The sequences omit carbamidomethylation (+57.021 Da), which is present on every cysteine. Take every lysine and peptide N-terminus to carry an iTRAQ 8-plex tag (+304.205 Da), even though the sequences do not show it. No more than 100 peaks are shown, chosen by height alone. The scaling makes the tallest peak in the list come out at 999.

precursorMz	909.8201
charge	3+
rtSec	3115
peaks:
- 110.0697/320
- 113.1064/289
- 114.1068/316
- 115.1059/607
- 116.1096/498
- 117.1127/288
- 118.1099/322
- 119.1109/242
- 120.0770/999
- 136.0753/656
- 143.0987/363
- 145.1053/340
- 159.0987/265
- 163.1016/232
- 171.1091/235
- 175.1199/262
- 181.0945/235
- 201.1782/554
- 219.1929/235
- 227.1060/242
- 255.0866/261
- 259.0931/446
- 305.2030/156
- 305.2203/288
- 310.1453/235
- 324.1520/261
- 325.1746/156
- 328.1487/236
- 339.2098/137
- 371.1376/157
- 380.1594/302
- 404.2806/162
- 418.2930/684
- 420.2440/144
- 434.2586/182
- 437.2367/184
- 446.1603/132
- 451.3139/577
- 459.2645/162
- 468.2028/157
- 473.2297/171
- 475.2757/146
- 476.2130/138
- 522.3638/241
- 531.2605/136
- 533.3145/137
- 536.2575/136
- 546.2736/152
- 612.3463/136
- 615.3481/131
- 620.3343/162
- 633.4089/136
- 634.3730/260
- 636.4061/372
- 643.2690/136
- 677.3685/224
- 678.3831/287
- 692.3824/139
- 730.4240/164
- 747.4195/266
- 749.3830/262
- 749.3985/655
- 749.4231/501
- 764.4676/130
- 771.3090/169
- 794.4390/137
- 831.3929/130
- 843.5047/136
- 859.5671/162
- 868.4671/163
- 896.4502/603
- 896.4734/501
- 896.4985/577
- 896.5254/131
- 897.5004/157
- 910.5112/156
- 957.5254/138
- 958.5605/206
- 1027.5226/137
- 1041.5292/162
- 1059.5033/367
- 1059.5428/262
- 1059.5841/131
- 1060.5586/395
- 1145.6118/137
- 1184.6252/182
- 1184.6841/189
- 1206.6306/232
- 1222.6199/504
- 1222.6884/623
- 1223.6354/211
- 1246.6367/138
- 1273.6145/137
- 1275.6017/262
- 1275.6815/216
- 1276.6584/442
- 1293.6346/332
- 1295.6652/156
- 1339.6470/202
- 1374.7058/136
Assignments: 451.3139 [y1], 522.3638 [y2], 636.4061 [y3], 764.4676 [y4], 1222.6199 [y8], 418.2930 [b1], 634.3730 [b3], 749.3985 [b4], 896.4734 [b5], 1059.5428 [b6], 1293.6346 [b8], 747.4195 [y4-NH3], 1041.5292 [b6-H2O], 1275.6017 [b8-H2O], 1374.7058 [b9-H2O], 328.1487 [int. PTE], 136.0753 [imm Y], 113.1064 [reporter], 114.1068 [reporter], 115.1059 [reporter], 116.1096 [reporter], 117.1127 [reporter], 118.1099 [reporter], 119.1109 [reporter]
Call: LSEDFYFSVLPTEMQNAK [99%]
Mods: only the fixed ones
Calculated mass: 2726.4087 Da
Mass error: +10.9 ppm
Share of listed intensity explained: 33%
Bond coverage: 11 of 17
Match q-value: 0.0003
Precursor neutral mass: 2726.438 Da
Stretches of unproven order: S2-E3, F7-S8, V9-L10, P11-M14

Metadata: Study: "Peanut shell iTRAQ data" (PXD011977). The biological material was derived from Arachis hypogaea. Conditions of this sample: run type: fraction series; material: shell; extract: high-pH reversed-phase peptide fraction; itraq channels: mixed treatment conditions. The protein sample was treated with trypsin for digestion. The instrument in this experiment was TripleTOF 5600.